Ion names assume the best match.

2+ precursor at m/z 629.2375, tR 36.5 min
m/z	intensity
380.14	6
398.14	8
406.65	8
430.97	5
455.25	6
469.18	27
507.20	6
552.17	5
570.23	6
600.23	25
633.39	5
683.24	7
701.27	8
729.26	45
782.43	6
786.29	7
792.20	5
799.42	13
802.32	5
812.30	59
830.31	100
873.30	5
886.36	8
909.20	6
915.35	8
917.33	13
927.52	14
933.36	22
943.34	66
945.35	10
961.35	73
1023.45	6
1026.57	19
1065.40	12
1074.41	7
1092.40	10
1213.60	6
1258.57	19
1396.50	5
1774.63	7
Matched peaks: b3 = 398.14, b4 = 469.18, b5 = 600.23, b6 = 729.26, b7 = 830.31, b8 = 961.35, b9 = 1092.40, b7-H2O = 812.30, b7-H2O++ = 406.65, b8-H2O = 943.34, a6 = 701.27, a7 = 802.32, a8 = 933.36
Suggested sequence: MEHAMETMMF
Confidence in the match: 99%
Next best: -
Elemental formula: C52H80N12O16S4 | Monoisotopic mass: 1256.4698 Da | Error: -7.4 ppm | Explained intensity: 67% | Bond coverage: 7 of 9 | Protein: Protein S100-A10 (S100A10, P60903) | Order not shown by the fragments: M1-H3

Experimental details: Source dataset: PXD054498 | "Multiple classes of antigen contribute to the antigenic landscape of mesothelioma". Sample organism: Homo sapiens. Sample details: material: pleural effusion cells; clinical group: epithelioid malignant pleural mesothelioma; extract: HLA class I peptides (W6/32 immunoprecipitation). Take into account that no protease digestion was applied to these peptides. Instrument | Bruker Daltonics timsTOF series.